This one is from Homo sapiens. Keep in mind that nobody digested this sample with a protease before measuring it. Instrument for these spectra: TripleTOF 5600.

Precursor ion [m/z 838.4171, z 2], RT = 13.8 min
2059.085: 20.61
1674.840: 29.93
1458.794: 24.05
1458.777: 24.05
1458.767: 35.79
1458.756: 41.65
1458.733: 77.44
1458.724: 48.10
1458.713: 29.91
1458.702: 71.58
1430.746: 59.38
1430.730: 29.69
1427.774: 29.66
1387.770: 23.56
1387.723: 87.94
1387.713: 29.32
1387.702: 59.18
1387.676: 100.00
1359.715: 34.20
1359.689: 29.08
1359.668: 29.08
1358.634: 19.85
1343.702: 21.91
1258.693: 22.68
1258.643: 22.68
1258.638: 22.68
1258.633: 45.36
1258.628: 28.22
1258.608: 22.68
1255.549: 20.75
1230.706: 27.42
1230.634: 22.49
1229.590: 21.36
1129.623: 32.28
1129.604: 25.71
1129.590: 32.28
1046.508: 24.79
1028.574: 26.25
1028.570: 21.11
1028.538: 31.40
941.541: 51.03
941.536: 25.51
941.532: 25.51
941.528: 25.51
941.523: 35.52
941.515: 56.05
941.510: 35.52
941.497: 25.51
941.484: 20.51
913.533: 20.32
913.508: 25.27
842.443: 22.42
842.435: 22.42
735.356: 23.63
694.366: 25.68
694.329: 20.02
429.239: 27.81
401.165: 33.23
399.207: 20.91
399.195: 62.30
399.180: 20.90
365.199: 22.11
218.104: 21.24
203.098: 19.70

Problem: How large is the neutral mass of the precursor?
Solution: The calculation (m/z − 1.00728) × 2 returns 1674.820 Da.

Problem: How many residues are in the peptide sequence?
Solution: The peptide has 15 residues.

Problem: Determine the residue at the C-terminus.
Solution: That is alanine (A).

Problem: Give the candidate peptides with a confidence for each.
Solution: IDISERQVSTEEAQA - 0.99

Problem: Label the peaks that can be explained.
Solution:
- 401.165: y4-NH3
- 429.239: b4
- 694.329: b12++
- 842.435: b7
- 913.508: a8
- 941.510: b8
- 1028.538: b9
- 1129.590: b10
- 1229.590: y11-H2O
- 1230.634: a11
- 1258.628: b11
- 1359.668: a12
- 1387.676: b12
- 1430.730: a13
- 1458.702: b13

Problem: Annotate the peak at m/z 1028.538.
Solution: The peak at m/z 1028.538 belongs to b9, i.e. the first 9 residues (IDISERQVS), charge 1+.

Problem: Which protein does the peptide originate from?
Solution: Ras-related protein Rab-9A (RAB9A, P51151), residues 126 to 140.

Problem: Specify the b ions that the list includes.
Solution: b4, b7, b8, b9, b10, b11, b12 and b13.